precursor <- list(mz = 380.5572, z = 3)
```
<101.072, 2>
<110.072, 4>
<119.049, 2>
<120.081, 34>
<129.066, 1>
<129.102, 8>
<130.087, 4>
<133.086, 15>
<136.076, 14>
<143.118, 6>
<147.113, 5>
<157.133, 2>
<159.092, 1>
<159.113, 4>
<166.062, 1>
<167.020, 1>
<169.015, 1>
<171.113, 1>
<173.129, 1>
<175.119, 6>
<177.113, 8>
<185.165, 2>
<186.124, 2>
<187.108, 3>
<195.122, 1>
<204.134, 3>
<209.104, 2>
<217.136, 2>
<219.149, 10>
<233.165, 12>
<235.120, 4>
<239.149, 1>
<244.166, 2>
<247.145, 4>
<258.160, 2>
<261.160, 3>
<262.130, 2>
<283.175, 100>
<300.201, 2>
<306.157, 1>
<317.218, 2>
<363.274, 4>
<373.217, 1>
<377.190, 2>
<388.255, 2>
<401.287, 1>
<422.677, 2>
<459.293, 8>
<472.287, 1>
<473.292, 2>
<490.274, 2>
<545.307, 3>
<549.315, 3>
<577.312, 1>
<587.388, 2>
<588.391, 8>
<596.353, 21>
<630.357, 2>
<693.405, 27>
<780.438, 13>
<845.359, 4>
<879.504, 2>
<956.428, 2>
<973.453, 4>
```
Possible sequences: {"LFVSPHAALGK": "99%"}
Protein match: Dipeptidyl-peptidase 8-like serine peptidase (Tb10.6k15.3800, Q38AR6)
Neutral mass: 1138.650 Da
Stretches of unproven order: L1-F2
Annotation: 147.113: y1 | 204.134: y2 | 317.218: y3 | 159.113: y3²⁺ | 388.255: y4 | 459.293: y5 | 596.353: y6 | 693.405: y7 | 780.438: y8 | 879.504: y9 | 261.160: b2 | 129.102: y1-H2O | 130.087: y1-NH3 | 186.124: y2-H2O | 187.108: y2-NH3 | 233.165: a2 | 306.157: int(PHA) | 490.274: int(PHAAL) | 110.072: Imm-H | 120.081: Imm-F

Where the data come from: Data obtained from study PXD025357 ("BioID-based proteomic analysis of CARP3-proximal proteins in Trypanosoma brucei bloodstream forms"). The sample analysed here came from Trypanosoma brucei. Sample conditions: material: cells; time: bloodstream form. Digestion of the proteins employed trypsin. Tandem mass spectra were obtained on Q Exactive. Fragment peaks have been charge-reduced to 1+ wherever their charge could be determined.